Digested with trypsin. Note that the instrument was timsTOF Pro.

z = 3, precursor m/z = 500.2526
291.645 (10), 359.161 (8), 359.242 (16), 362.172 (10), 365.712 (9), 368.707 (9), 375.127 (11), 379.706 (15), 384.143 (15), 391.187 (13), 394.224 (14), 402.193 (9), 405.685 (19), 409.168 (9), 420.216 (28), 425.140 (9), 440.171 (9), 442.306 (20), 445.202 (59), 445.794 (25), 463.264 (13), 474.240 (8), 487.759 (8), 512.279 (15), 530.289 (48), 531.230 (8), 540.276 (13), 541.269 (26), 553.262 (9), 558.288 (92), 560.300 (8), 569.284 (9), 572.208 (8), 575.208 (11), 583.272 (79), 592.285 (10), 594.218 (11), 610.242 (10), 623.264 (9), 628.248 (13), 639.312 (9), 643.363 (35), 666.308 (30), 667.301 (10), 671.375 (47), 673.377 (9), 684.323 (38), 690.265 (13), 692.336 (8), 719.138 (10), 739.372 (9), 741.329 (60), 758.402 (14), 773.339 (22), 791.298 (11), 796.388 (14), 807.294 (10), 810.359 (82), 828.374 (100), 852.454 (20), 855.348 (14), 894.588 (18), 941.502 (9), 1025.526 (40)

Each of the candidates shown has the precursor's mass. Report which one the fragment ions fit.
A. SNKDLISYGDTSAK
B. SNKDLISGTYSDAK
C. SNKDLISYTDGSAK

B - SNKDLISGTYSDAK. Ion types: b and y; matched: 7 for A, 11 for B and 8 for C.

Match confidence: confident, 99%
Fragment ions: {"828.374": "y8", "558.288": "b5", "810.359": "y8-H2O", "583.272": "y5", "741.329": "y7", "445.202": "b4", "671.375": "b6", "684.323": "y6", "666.308": "y6-H2O", "420.216": "y4", "541.269": "b5-NH3", "405.685": "y8-H2O++", "379.706": "b7++", "758.402": "b7", "540.276": "b10++", "362.172": "y7-H2O++", "667.301": "y6-NH3", "402.193": "y4-H2O"}